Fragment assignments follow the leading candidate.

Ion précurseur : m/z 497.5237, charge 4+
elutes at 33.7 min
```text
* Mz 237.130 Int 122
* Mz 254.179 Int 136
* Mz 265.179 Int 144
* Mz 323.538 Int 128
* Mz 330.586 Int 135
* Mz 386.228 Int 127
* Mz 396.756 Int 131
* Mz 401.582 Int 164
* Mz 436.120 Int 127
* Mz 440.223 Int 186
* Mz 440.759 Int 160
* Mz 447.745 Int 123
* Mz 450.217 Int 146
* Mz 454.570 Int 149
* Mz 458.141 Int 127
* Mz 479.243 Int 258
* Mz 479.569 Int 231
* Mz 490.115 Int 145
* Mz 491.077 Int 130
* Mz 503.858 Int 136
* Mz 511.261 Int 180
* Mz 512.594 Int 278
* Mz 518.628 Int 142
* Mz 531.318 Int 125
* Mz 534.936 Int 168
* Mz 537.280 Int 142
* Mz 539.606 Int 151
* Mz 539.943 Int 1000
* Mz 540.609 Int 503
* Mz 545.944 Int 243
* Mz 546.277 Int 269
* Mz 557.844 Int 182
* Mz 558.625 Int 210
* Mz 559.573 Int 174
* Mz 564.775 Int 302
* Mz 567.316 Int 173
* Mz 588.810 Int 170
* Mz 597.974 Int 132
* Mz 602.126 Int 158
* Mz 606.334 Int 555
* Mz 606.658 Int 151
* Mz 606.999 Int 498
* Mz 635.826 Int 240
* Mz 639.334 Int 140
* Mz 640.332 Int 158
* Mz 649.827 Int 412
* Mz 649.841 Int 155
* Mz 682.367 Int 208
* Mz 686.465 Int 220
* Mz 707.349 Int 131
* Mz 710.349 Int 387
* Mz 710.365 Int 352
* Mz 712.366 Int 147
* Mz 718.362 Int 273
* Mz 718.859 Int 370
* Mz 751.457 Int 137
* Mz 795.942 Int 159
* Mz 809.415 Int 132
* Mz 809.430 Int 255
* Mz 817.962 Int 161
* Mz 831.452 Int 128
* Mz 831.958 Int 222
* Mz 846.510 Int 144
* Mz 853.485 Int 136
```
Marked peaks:
  440.76 y8(2+)
  606.33 y18(3+)
  751.46 y7
  809.43 b9
Match: AVPRGEAAGAVQELARALAH (tentative, 60%)
Neutral mass: 1986.066 Da

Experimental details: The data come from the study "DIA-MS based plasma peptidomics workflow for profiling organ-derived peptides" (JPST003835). The sample under study is from Mus musculus. Recorded for this sample: material: cerebellum; extract: endogenous peptide extract. The peptides were not produced by a protease digestion step. Instrument for these spectra: timsTOF HT.